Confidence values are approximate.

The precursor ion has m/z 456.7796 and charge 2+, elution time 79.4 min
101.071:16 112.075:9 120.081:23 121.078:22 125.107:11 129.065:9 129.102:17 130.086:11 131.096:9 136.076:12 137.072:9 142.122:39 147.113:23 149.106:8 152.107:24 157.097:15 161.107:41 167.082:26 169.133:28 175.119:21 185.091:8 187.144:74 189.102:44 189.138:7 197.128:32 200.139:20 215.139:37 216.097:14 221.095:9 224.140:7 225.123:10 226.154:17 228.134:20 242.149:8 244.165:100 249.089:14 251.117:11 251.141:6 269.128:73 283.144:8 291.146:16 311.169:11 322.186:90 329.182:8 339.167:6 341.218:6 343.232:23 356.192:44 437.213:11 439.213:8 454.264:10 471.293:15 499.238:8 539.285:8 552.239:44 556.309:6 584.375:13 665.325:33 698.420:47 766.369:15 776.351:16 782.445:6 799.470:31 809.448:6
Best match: LTNIQVPK
How sure: near certain
Molecular formula: C41H73N11O12; Explained intensity: 39%; Bond coverage: 7 of 7; Protein: NAD(P)H-quinone oxidoreductase subunit H, chloroplastic (ndhH, Q6YXP7); Residues: 87-94; Species: Physcomitrium patens
Assigned peaks: 101.07 (immonium Q), 129.10 (y1-H2O), 130.09 (y1-NH3), 147.11 (y1), 187.14 (a2), 197.13 (b2-H2O), 215.14 (b2), 226.15 (y2-H2O), 244.17 (y2), 311.17 (b3-H2O), 329.18 (b3), 341.22 (IQV internal), 343.23 (y3), 356.19 (NIQ internal), 454.26 (y4-NH3), 471.29 (y4), 584.38 (y5), 698.42 (y6), 782.45 (y7-NH3), 799.47 (y7)

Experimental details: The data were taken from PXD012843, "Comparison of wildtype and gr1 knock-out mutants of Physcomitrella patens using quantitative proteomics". The origin of the sample is Physcomitrium patens. Sample conditions: material: protonema; treatment: low light; mixed genotypes: wild type background (plastid roGFP2 sensor line) and gr1 knockout. Digestion: trypsin. Precursors were fragmented using HCD; instrument: Q Exactive.